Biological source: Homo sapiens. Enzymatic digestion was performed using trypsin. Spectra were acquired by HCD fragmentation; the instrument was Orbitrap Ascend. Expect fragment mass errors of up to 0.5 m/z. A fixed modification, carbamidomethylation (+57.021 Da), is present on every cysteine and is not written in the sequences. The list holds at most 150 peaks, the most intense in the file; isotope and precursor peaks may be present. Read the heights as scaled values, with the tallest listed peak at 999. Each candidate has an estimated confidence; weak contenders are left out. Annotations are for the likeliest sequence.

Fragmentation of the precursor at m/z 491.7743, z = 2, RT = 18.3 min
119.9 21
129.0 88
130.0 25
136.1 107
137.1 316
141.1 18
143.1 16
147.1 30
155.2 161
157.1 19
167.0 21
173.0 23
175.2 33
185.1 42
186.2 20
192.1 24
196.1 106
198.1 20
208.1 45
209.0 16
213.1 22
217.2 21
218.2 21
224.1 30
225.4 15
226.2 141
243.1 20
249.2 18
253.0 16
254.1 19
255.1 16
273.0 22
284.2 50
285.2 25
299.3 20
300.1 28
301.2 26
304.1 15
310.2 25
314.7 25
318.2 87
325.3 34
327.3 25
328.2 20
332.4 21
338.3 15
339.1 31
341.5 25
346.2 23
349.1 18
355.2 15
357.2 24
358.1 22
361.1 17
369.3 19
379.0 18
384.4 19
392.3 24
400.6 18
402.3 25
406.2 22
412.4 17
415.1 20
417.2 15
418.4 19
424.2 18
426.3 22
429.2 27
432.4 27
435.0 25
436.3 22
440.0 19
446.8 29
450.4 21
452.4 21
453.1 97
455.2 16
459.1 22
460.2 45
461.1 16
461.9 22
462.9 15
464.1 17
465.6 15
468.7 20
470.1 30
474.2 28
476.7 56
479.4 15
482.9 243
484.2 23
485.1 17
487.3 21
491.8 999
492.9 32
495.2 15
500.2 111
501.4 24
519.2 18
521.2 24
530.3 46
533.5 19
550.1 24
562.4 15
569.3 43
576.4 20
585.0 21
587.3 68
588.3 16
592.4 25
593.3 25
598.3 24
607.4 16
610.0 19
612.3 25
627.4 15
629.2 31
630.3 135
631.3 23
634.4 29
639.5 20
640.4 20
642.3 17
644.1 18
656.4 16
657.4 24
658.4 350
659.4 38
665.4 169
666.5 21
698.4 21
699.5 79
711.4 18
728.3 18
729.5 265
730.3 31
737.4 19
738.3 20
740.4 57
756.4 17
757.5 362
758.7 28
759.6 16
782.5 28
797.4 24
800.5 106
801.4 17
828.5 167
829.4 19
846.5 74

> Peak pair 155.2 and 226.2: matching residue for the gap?
The gap is 71.0, which matches alanine (A), residue mass 71.0.

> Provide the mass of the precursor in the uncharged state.
Computed: 981.534 Da. Method: (m/z − 1.00728) × 2.

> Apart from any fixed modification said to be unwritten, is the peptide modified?
Reportable modification: yes; a heavy SILAC label on R1 and a heavy SILAC label on K9.

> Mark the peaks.
155.2 y1 +K[+8.0142], 226.2 y2 +A, 325.3 y3 +V, 598.3 y6 +DSA, 500.2 b4, 587.3 b5 +S, 658.4 b6 +A, 757.5 b7 +V, 828.5 b8 +A, 137.1 y1-H2O, 208.1 y2-H2O, 569.3 b5-H2O, 640.4 b6-H2O, 740.4 b7-NH3, 357.2 a3, 482.9 precursor-H2O++, 588.3 b5 M+1, 659.4 b6 M+1, 829.4 b8 M+1

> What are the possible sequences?
R[+10.0083]AFDSAVAK[+8.0142]
Estimated probability: 99%